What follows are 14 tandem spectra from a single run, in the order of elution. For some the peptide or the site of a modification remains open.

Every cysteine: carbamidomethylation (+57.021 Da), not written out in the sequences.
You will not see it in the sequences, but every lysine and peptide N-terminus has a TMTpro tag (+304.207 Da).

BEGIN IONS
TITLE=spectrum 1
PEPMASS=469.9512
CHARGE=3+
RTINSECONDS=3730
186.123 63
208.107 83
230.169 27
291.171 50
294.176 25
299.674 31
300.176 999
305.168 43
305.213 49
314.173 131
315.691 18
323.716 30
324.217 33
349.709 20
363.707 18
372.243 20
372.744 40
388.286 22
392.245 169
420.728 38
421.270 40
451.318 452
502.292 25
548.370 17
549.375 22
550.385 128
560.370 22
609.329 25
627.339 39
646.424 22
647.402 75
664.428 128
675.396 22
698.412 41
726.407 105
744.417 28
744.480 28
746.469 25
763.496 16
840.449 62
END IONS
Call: SS[Dehydrated]SPVNVK (confidence 45%) / SSS[Dehydrated]PVNVK (confidence 45%)
Precursor neutral mass: 1406.832 Da
Fragment assignments, assuming the first: 451.318 -> y1 | 550.385 -> y2 | 664.428 -> y3 | 763.496 -> y4 | 392.245 -> b1 | 744.417 -> b5 | 647.402 -> y3-NH3 | 746.469 -> y4-NH3 | 627.339 -> b4-H2O | 726.407 -> b5-H2O | 840.449 -> b6-H2O | 305.213 -> tag ion

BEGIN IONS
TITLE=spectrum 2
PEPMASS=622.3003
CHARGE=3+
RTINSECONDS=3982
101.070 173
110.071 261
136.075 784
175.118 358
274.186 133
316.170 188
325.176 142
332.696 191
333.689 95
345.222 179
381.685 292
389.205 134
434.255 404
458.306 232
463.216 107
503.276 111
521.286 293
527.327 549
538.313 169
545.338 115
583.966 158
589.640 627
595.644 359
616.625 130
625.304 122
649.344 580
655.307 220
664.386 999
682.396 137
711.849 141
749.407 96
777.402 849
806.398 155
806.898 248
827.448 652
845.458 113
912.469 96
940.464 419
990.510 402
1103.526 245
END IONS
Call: ESQQYYHS[Phospho]LAVR (confidence 99%)
PTMs: phosphorylation on S8
Monoisotopic mass: 1863.8841 Da
Bond coverage: 11 of 11
Precursor neutral mass: 1863.879 Da
Residues whose order the peaks leave open: none
Fragment assignments: 175.118 -> y1 | 274.186 -> y2 | 345.222 -> y3 | 458.306 -> y4 | 625.304 -> y5 | 381.685 -> y6^2+ | 463.216 -> y7^2+ | 434.255 -> b1 | 521.286 -> b2 | 649.344 -> b3 | 777.402 -> b4 | 940.464 -> b5 | 1103.526 -> b6 | 527.327 -> y5-H3PO4 | 664.386 -> y6-H3PO4 | 332.696 -> y6-H3PO4^2+ | 827.448 -> y7-H3PO4 | 990.510 -> y8-H3PO4 | 503.276 -> b2-H2O | 655.307 -> b8-H3PO4^2+ | 711.849 -> b9-H3PO4^2+ | 749.407 -> a4 | 912.469 -> a5 | 589.640 -> prec-H3PO4^3+ | 616.625 -> prec-NH3^3+ | 101.070 -> immonium Q | 110.071 -> immonium H | 136.075 -> immonium Y

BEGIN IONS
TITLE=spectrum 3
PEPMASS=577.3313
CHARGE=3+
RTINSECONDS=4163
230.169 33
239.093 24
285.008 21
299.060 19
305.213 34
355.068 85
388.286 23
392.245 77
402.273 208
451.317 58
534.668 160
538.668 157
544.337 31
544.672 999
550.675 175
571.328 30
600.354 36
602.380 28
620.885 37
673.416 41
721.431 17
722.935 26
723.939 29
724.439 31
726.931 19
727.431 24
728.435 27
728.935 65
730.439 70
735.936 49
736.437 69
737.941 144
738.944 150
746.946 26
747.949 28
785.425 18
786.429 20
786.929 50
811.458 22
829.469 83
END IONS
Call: SPLASS[Phospho]PVRK (confidence 85%) / SPLAS[Phospho]SPVRK (confidence 15%)
PTMs: phosphorylation on S6
Monoisotopic mass: 1728.9785 Da
Bond coverage: 5 of 9
Precursor neutral mass: 1728.972 Da
Specificity: one end was not made by the enzyme
Residues whose order the peaks leave open: P2-L3, S5-S6, P7-R9
Fragment assignments, assuming the first: 451.317 -> y1 | 402.273 -> y4^2+ | 392.245 -> b1 | 602.380 -> b3 | 673.416 -> b4 | 620.885 -> y9-H3PO4^2+ | 829.469 -> b6-H3PO4 | 544.672 -> prec-H3PO4^3+ | 571.328 -> prec-H2O^3+ | 305.213 -> tag ion

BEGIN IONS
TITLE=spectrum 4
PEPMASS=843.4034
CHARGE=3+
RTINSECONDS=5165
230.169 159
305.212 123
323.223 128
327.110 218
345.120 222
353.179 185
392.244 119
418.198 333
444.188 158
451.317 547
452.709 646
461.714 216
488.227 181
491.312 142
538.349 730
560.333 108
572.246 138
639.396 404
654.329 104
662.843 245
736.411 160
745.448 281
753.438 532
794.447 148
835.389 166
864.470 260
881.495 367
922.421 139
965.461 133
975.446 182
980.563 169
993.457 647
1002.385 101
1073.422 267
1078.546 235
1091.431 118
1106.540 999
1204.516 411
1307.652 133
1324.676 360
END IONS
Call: SVS[Phospho]CDSALPSCVQNTSK (confidence 98%)
PTMs: phosphorylation on S3
Monoisotopic mass: 2527.1945 Da
Bond coverage: 10 of 16
Precursor neutral mass: 2527.188 Da
Residues whose order the peaks leave open: S3-A7, P9-C11
Fragment assignments: 451.317 -> y1 | 538.349 -> y2 | 639.396 -> y3 | 753.438 -> y4 | 881.495 -> y5 | 980.563 -> y6 | 1324.676 -> y9 | 662.843 -> y9^2+ | 392.244 -> b1 | 491.312 -> b2 | 1091.431 -> b7 | 1204.516 -> b8 | 736.411 -> y4-NH3 | 864.470 -> y5-NH3 | 1307.652 -> y9-NH3 | 654.329 -> y9-NH3^2+ | 560.333 -> b3-H3PO4 | 835.389 -> b5-H3PO4 | 922.421 -> b6-H3PO4 | 1002.385 -> b6-H2O | 993.457 -> b7-H3PO4 | 1073.422 -> b7-H2O | 1106.540 -> b8-H3PO4 | 327.110 -> internal PSC-H2O | 345.120 -> internal PSC | 444.188 -> internal PSCV | 572.246 -> internal PSCVQ | 305.212 -> tag ion

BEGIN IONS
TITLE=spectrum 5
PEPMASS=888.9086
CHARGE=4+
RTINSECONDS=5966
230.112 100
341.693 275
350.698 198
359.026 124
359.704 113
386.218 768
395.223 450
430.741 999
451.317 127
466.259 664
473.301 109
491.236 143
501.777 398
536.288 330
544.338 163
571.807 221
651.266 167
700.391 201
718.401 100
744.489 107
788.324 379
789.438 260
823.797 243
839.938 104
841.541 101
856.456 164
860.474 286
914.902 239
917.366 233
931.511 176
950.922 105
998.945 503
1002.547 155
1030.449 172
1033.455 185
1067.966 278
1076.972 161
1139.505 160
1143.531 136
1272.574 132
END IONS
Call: PAASSAAAASAAASS[Phospho]PAGGGGEAQELLEHCGVCR (confidence 65%) / PAASSAAAAS[Phospho]AAASSPAGGGGEAQELLEHCGVCR (confidence 30%)
Precursor neutral mass: 3551.605 Da
Fragment assignments, assuming the first: 491.236 -> y4 | 651.266 -> y5 | 788.324 -> y6 | 917.366 -> y7 | 1030.449 -> y8 | 1143.531 -> y9 | 1272.574 -> y10 | 914.902 -> y17^2+ | 998.945 -> y19^2+ | 473.301 -> b2 | 544.338 -> b3 | 718.401 -> b5 | 789.438 -> b6 | 860.474 -> b7 | 931.511 -> b8 | 1002.547 -> b9 | 1033.455 -> y20-H3PO4^2+ | 1076.972 -> y21-H3PO4^2+ | 700.391 -> b5-H2O | 230.112 -> internal AAS

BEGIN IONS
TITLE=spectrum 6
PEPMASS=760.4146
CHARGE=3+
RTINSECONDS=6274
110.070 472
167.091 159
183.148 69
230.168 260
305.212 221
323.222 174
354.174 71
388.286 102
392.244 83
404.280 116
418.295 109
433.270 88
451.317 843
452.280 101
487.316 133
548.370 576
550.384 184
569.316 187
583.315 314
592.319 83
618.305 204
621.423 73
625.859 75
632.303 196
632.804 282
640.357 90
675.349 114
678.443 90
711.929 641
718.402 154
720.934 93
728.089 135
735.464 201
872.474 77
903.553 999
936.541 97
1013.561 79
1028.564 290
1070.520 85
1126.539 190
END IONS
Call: VGS[Phospho]LDNVGHLPAGGAVK (confidence 85%)
PTMs: phosphorylation on S3
Monoisotopic mass: 2278.2332 Da
Bond coverage: 9 of 16
Precursor neutral mass: 2278.222 Da
Residues whose order the peaks leave open: G2-G8, P11-A12
Fragment assignments: 451.317 -> y1 | 550.384 -> y2 | 621.423 -> y3 | 678.443 -> y4 | 735.464 -> y5 | 903.553 -> y7 | 452.280 -> y7^2+ | 404.280 -> b1 | 1126.539 -> b8 | 632.303 -> b9^2+ | 872.474 -> b6-H3PO4 | 1028.564 -> b8-H3PO4 | 583.315 -> b9-H3PO4^2+ | 354.174 -> internal PAGGA | 110.070 -> immonium H | 305.212 -> tag ion | 632.804 -> b9^2+ isotope

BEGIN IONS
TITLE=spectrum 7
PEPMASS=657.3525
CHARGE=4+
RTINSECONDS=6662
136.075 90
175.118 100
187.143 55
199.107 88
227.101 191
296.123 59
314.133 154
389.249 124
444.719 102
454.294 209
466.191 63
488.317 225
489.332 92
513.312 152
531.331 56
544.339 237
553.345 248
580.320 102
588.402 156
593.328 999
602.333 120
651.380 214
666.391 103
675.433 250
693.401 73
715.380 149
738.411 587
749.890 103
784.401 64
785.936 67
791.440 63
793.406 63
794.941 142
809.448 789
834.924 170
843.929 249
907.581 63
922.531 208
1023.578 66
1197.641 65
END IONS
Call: TKS[Phospho]PTPESSTIASYVTLR (confidence 80%) / T[Phospho]KSPTPESSTIASYVTLR (confidence 20%)
Precursor neutral mass: 2625.381 Da
Fragment assignments, assuming the first: 175.118 -> y1 | 389.249 -> y3 | 488.317 -> y4 | 651.380 -> y5 | 738.411 -> y6 | 809.448 -> y7 | 922.531 -> y8 | 1023.578 -> y9 | 1197.641 -> y11 | 602.333 -> b5^2+ | 715.380 -> b7^2+ | 791.440 -> y7-H2O | 907.581 -> b3-H3PO4 | 454.294 -> b3-H3PO4^2+ | 553.345 -> b5-H3PO4^2+ | 593.328 -> b5-H2O^2+ | 666.391 -> b7-H3PO4^2+ | 749.890 -> b8-H2O^2+ | 793.406 -> b9-H2O^2+ | 843.929 -> b10-H2O^2+ | 199.107 -> internal PT | 227.101 -> internal PE | 296.123 -> internal PES-H2O | 314.133 -> internal PES | 136.075 -> immonium Y

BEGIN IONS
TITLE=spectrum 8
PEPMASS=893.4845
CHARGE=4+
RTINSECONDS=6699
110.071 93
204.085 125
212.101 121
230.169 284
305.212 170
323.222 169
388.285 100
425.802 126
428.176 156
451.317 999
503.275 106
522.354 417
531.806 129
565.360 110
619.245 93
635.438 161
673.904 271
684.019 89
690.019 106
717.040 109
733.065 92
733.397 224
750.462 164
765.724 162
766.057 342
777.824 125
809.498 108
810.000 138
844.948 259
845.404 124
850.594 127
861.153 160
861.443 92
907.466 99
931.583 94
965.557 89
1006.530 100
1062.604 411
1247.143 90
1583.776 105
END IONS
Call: KLPLGCS[Phospho]PETHGTVEITPNTDLAK (confidence 65%) / KLPLGCSPETHGTVEIT[Phospho]PNTDLAK (confidence 10%)
Precursor neutral mass: 3569.909 Da
Fragment assignments, assuming the first: 451.317 -> y1 | 522.354 -> y2 | 635.438 -> y3 | 750.462 -> y4 | 965.557 -> y6 | 1062.604 -> y7 | 531.806 -> y7^2+ | 850.594 -> b2 | 425.802 -> b2^2+ | 765.724 -> b15^3+ | 907.466 -> b19^3+ | 1006.530 -> y16-H2O^2+ | 673.904 -> b7-H3PO4^2+ | 212.101 -> internal PN | 428.176 -> internal PNTD | 110.071 -> immonium H | 305.212 -> tag ion | 766.057 -> b15^3+ isotope

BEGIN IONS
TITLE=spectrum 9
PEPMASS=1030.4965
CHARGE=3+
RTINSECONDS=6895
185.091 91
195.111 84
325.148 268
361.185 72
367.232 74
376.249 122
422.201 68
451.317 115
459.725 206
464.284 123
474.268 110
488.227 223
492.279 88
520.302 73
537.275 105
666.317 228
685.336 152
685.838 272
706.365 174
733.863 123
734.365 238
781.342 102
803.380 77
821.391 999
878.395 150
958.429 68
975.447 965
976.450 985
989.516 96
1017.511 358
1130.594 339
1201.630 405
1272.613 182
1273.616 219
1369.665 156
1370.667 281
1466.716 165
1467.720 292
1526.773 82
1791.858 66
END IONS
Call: AGSGEDPVLAPSGT[Phospho]PPPSIPPDETFGGR (confidence 70%) / AGSGEDPVLAPS[Phospho]GTPPPSIPPDETFGGR (confidence 30%)
Precursor neutral mass: 3088.468 Da
Fragment assignments, assuming the first: 537.275 -> y5 | 666.317 -> y6 | 781.342 -> y7 | 878.395 -> y8 | 975.447 -> y9 | 488.227 -> y9^2+ | 1272.613 -> y12 | 1369.665 -> y13 | 685.336 -> y13^2+ | 1466.716 -> y14 | 733.863 -> y14^2+ | 376.249 -> b1 | 520.302 -> b3 | 706.365 -> b5 | 821.391 -> b6 | 1017.511 -> b8 | 1130.594 -> b9 | 1201.630 -> b10 | 325.148 -> y6-NH3^2+ | 958.429 -> y9-NH3 | 803.380 -> b6-H2O | 989.516 -> a8 | 185.091 -> internal PS | 195.111 -> internal PP | 492.279 -> internal PPPSI | 976.450 -> y9 isotope | 1273.616 -> y12 isotope | 1467.720 -> y14 isotope

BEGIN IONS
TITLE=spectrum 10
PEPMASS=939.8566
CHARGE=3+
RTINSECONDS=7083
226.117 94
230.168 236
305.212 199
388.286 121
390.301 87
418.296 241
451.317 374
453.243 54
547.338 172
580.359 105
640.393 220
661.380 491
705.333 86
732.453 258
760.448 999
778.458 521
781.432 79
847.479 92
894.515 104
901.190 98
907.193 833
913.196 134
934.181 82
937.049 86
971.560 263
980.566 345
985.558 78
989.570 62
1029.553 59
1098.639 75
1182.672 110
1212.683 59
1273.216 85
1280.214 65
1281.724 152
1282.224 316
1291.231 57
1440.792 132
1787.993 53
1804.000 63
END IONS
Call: LENVPQLNLDKS[Phospho]PTEK (confidence 99%)
PTMs: phosphorylation on S12
Monoisotopic mass: 2816.5507 Da
Bond coverage: 12 of 15
Precursor neutral mass: 2816.548 Da
Residues whose order the peaks leave open: P5-Q6, L9-D10, P13-T14
Fragment assignments: 451.317 -> y1 | 580.359 -> y2 | 778.458 -> y4 | 1029.553 -> y12^2+ | 418.296 -> b1 | 547.338 -> b2 | 661.380 -> b3 | 760.448 -> b4 | 985.558 -> b6 | 1098.639 -> b7 | 1212.683 -> b8 | 1440.792 -> b10 | 937.049 -> b11^2+ | 847.479 -> y5-H3PO4 | 640.393 -> y6-H3PO4^2+ | 980.566 -> y12-H3PO4^2+ | 971.560 -> b12-H3PO4^2+ | 390.301 -> a1 | 732.453 -> a4 | 907.193 -> prec-H3PO4^3+ | 934.181 -> prec-NH3^3+ | 226.117 -> internal PQ | 453.243 -> internal PQLN | 305.212 -> tag ion

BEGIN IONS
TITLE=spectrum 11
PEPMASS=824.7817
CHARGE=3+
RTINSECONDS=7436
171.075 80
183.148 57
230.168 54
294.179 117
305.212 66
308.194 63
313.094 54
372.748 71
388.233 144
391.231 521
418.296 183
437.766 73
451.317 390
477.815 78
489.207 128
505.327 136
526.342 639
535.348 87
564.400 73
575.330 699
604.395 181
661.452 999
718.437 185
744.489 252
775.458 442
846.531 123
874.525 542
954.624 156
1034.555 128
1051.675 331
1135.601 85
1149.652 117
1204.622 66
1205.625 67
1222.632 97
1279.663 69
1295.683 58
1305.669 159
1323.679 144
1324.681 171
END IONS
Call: LSVNGVCTSTPPLT[Phospho]PIK (confidence 99%)
PTMs: phosphorylation on T14
Monoisotopic mass: 2471.3356 Da
Bond coverage: 13 of 16
Precursor neutral mass: 2471.323 Da
Residues whose order the peaks leave open: P11-T14
Fragment assignments: 451.317 -> y1 | 564.400 -> y2 | 661.452 -> y3 | 1149.652 -> y7 | 575.330 -> y7^2+ | 418.296 -> b1 | 505.327 -> b2 | 604.395 -> b3 | 718.437 -> b4 | 775.458 -> b5 | 874.525 -> b6 | 1034.555 -> b7 | 1135.601 -> b8 | 1222.632 -> b9 | 1323.679 -> b10 | 744.489 -> y4-H3PO4 | 372.748 -> y4-H3PO4^2+ | 954.624 -> y6-H3PO4 | 477.815 -> y6-H3PO4^2+ | 1051.675 -> y7-H3PO4 | 526.342 -> y7-H3PO4^2+ | 1204.622 -> b9-H2O | 1305.669 -> b10-H2O | 846.531 -> a6 | 1295.683 -> a10 | 308.194 -> internal PPL | 489.207 -> internal PPLT[Phospho] | 305.212 -> tag ion | 1205.625 -> b9-H2O isotope | 1324.681 -> b10 isotope

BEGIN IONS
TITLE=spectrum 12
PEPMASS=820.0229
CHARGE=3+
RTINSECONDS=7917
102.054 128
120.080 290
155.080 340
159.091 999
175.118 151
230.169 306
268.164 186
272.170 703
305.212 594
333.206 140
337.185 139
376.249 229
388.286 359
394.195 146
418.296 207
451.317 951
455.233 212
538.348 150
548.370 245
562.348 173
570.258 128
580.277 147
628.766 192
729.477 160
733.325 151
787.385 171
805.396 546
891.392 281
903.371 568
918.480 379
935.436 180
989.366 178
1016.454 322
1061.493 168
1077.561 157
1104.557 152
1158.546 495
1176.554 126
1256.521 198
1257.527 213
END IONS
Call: SATS[Phospho]GDIWPGLSAYDNS[Phospho]PR (confidence 40%) / SAT[Phospho]SGDIWPGLSAYDNS[Phospho]PR (confidence 35%) / S[Phospho]ATSGDIWPGLSAYDNS[Phospho]PR (confidence 20%)
Precursor neutral mass: 2457.047 Da
Fragment assignments, assuming the first: 175.118 -> y1 | 272.170 -> y2 | 989.366 -> y8 | 1256.521 -> y11 | 628.766 -> y11^2+ | 903.371 -> b6 | 1016.454 -> b7 | 455.233 -> y4-H3PO4 | 570.258 -> y5-H3PO4 | 733.325 -> y6-H3PO4 | 891.392 -> y8-H3PO4 | 1061.493 -> y10-H3PO4 | 1158.546 -> y11-H3PO4 | 805.396 -> b6-H3PO4 | 918.480 -> b7-H3PO4 | 1104.557 -> b8-H3PO4 | 155.080 -> internal PG | 268.164 -> internal PGL | 159.091 -> immonium W | 305.212 -> tag ion | 1257.527 -> y11 isotope

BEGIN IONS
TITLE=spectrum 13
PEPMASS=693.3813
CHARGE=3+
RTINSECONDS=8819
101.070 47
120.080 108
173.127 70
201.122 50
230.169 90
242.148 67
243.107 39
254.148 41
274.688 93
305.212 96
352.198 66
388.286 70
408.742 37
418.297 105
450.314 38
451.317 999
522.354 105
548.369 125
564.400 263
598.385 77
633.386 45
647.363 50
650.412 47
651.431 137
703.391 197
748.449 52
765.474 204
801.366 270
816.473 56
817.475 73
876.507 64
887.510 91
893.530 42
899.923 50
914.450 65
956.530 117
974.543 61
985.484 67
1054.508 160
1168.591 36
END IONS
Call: LS[Phospho]TDLASLQNSLK (confidence 70%) / LST[Phospho]DLASLQNSLK (confidence 30%)
Precursor neutral mass: 2077.122 Da
Fragment assignments, assuming the first: 451.317 -> y1 | 564.400 -> y2 | 651.431 -> y3 | 765.474 -> y4 | 893.530 -> y5 | 418.297 -> b1 | 801.366 -> b4 | 914.450 -> b5 | 985.484 -> b6 | 748.449 -> y4-NH3 | 876.507 -> y5-NH3 | 703.391 -> b4-H3PO4 | 816.473 -> b5-H3PO4 | 887.510 -> b6-H3PO4 | 974.543 -> b7-H3PO4 | 1054.508 -> b7-H2O | 173.127 -> internal SL-CO | 201.122 -> internal SL | 242.148 -> internal LQ | 243.107 -> internal QN | 101.070 -> immonium Q | 305.212 -> tag ion

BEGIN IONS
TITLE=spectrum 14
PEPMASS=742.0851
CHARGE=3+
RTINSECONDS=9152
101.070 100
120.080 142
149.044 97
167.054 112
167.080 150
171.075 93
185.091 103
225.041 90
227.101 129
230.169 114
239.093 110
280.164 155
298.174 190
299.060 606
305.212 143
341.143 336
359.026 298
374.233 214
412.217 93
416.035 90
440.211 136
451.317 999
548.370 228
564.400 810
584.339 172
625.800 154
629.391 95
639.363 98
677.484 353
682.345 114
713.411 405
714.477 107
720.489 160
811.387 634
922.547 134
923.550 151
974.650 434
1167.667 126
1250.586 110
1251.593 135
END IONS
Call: S[Phospho]PLEPENVPSLLLK (confidence 90%)
PTMs: phosphorylation on S1
Monoisotopic mass: 2223.2413 Da
Bond coverage: 6 of 13
Precursor neutral mass: 2223.233 Da
Residues whose order the peaks leave open: S1-L3, P5-V8, P9-L11
Fragment assignments: 451.317 -> y1 | 564.400 -> y2 | 677.484 -> y3 | 974.650 -> y6 | 682.345 -> b3 | 811.387 -> b4 | 1250.586 -> b8 | 713.411 -> b4-H3PO4 | 167.080 -> internal PS-H2O | 185.091 -> internal PS | 227.101 -> internal EP | 280.164 -> internal PSL-H2O | 298.174 -> internal PSL | 341.143 -> internal PEN | 440.211 -> internal PENV | 305.212 -> tag ion | 1251.593 -> b8 isotope

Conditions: Experimental condition: fraction: 6. Proteins were digested with trypsin. Fragmentation | HCD.